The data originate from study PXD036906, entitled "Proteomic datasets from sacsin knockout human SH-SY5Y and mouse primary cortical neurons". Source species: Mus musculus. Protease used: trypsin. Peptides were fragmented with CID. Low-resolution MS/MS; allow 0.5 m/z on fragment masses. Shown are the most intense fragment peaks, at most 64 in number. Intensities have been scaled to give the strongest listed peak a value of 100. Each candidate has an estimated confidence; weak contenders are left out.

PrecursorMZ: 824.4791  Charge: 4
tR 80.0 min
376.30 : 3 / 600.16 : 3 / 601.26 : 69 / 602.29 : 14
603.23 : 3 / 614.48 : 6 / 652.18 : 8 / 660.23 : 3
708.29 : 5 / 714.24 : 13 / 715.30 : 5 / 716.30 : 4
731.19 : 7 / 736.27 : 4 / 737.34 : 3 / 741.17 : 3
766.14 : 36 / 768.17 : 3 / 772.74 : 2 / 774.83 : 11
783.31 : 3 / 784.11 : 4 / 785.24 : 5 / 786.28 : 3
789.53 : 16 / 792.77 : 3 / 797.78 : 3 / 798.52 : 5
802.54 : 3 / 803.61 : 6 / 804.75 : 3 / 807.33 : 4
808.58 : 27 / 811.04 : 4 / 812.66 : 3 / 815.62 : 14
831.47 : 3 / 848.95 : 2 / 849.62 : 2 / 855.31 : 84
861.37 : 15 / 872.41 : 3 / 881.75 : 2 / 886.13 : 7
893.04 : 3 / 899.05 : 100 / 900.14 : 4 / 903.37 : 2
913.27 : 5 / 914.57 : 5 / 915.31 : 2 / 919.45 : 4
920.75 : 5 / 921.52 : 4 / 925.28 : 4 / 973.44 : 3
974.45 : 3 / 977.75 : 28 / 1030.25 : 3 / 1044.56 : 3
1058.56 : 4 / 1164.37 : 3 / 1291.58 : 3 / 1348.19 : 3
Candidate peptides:
* [TMT6plex]-VQAQPHVAAATQVPAAALPSALTSALPQK[TMT6plex], probability 0.90
Modified residues: a TMT 6/10/11-plex tag on the N-terminus and a TMT 6/10/11-plex tag on K29
Elemental formula: C142[13C]8H250N38[15N]2O42
Monoisotopic mass: 3293.8865 Da
Bond coverage: 6 of 28
From protein: Myocardin-related transcription factor B (Mrtfb, P59759)
Position in protein: 738-766
Taxon: Mus musculus
Precursor neutral mass: 3293.887 Da
Peak assignments:
376.30 : 3 unknown / 600.16 : 3 unknown / 601.26 : 69 y3 / 602.29 : 14 y3 13C
603.23 : 3 unknown / 614.48 : 6 unknown / 652.18 : 8 unknown / 660.23 : 3 unknown
708.29 : 5 unknown / 714.24 : 13 y4 / 715.30 : 5 y4 13C / 716.30 : 4 unknown
731.19 : 7 unknown / 736.27 : 4 b5-NH3 / 737.34 : 3 unknown / 741.17 : 3 unknown
766.14 : 36 b13^2+ / 768.17 : 3 unknown / 772.74 : 2 unknown / 774.83 : 11 unknown
783.31 : 3 unknown / 784.11 : 4 unknown / 785.24 : 5 y5 / 786.28 : 3 unknown
789.53 : 16 unknown / 792.77 : 3 unknown / 797.78 : 3 unknown / 798.52 : 5 unknown
802.54 : 3 unknown / 803.61 : 6 unknown / 804.75 : 3 unknown / 807.33 : 4 unknown
808.58 : 27 unknown / 811.04 : 4 unknown / 812.66 : 3 unknown / 815.62 : 14 unknown
831.47 : 3 unknown / 848.95 : 2 unknown / 849.62 : 2 unknown / 855.31 : 84 y6-NH3
861.37 : 15 unknown / 872.41 : 3 unknown / 881.75 : 2 unknown / 886.13 : 7 unknown
893.04 : 3 unknown / 899.05 : 100 unknown / 900.14 : 4 unknown / 903.37 : 2 unknown
913.27 : 5 unknown / 914.57 : 5 unknown / 915.31 : 2 unknown / 919.45 : 4 unknown
920.75 : 5 unknown / 921.52 : 4 unknown / 925.28 : 4 unknown / 973.44 : 3 y7
974.45 : 3 unknown / 977.75 : 28 b18^2+ / 1030.25 : 3 unknown / 1044.56 : 3 unknown
1058.56 : 4 unknown / 1164.37 : 3 unknown / 1291.58 : 3 unknown / 1348.19 : 3 unknown